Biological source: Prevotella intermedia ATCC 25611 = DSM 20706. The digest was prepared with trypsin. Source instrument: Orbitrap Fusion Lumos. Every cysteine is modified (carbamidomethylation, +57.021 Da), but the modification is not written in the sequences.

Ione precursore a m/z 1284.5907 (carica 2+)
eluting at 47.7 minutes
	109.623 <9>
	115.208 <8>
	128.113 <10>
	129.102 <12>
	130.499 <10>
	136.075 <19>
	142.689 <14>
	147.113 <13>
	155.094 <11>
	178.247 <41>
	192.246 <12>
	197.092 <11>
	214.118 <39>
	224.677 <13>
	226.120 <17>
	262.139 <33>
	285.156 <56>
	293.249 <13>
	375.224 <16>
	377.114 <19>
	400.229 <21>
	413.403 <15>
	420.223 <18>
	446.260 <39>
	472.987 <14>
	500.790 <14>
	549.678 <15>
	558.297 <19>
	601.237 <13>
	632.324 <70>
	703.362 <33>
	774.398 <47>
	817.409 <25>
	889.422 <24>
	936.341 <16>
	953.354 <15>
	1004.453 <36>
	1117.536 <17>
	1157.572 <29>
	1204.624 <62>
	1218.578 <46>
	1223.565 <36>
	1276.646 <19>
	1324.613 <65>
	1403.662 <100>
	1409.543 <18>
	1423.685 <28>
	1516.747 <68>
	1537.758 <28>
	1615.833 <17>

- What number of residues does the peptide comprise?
  Peptide length = 24 residues.

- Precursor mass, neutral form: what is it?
  M = (m/z − 1.00728) × 2 = 2567.167 Da.

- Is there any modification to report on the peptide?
  Yes, it carries oxidation on M7.

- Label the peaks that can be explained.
  147.113: y1 +K, 262.139: y2 +D, 375.224: y3 +I, 446.260: y4 +A, 632.324: y6 +GE, 703.362: y7 +A, 774.398: y8 +A, 889.422: y9 +D, 1004.453: y10 +D, 1117.536: y11 +I, 1218.578: y12 +T, 1403.662: y14 +GQ, 1516.747: y15 +L, 214.118: b2 +VN, 285.156: b3 +A, 129.102: y1-18, 197.092: b2-17, 936.341: b8-17, 377.114: internal NDM[+15.9949], 136.075: imm. Y

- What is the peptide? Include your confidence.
  VNAYNDM[+15.9949]EVLGQTIDDAAGEAIDK (99%)
Probably mixed in: YAVENNNNLLVTGYADSATGTPQR [z=2] - 400.229: y3, 558.297: y5, 1223.565: y12, 1324.613: y13, 1423.685: y14